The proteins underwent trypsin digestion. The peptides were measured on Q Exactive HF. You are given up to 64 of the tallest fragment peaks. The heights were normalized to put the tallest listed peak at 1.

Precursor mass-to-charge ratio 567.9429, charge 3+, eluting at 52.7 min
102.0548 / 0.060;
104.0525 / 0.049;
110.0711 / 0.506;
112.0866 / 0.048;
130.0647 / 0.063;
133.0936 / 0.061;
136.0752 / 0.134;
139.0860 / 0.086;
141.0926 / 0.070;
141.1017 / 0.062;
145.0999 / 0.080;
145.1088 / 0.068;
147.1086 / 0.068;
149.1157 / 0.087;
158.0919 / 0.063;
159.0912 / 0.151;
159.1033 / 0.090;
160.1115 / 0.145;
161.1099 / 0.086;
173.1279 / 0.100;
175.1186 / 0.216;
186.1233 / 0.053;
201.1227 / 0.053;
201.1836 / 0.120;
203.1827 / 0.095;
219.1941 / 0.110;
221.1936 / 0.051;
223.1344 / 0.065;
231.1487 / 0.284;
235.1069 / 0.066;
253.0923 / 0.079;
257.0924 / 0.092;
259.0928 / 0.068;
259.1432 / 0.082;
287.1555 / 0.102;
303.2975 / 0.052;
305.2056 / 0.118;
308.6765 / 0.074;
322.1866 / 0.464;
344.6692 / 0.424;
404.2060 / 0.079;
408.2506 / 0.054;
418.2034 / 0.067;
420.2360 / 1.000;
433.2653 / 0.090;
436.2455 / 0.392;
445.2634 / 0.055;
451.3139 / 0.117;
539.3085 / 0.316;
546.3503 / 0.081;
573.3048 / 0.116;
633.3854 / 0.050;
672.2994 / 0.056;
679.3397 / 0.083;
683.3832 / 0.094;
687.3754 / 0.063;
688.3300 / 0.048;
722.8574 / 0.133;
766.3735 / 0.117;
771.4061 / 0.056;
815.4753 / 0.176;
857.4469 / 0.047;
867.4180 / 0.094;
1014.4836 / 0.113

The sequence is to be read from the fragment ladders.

Precursor record: m/z 567.9429 | charge 3+ | neutral mass 1700.807 Da.

y ladder from the C-terminus, baseline water + proton = 19.018:
y1 175.1186: +156.1008 = R
y2 322.1866: +147.0680 = F
y? 679.3397: +357.1531 = an unassigned stretch
y? 766.3735: +87.0338 = S
y? 867.4180: +101.0445 = T
y? 1014.4836: +147.0656 = F
How far from the last y ion to MH+? 687.33 = an unassigned stretch

Start at 1.007 (a proton) and follow the b series from the N-terminus:
b1 436.2455: +435.2382 = M with the terminal +304.21
b2 573.3048: +137.0593 = H
b3 688.3300: +115.0252 = D

That gives (+304.21)-MHDFTS(357.1531 Da)FR; these steps do not settle the rest.

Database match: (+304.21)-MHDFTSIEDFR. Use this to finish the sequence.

357.1531 = IED (calculated 357.154)
Whole peptide: calculated 1700.814 Da, measured 1700.807.

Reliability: very high, 99%
Peak identities:
- 175.1186: y1 +R
- 322.1866: y2 +F
- 679.3397: y5 +IED
- 766.3735: y6 +S
- 867.4180: y7 +T
- 1014.4836: y8 +F
- 436.2455: b1 +(+304.21)-M
- 573.3048: b2 +H
- 287.1555: b2^2+
- 688.3300: b3 +D
- 344.6692: b3^2+
- 418.2034: b4^2+ +F
- 158.0919: y1-17
- 408.2506: a1
- 102.0548: Imm-E
- 104.0525: Imm-M
- 110.0711: Imm-H
- 112.0866: Imm-R-17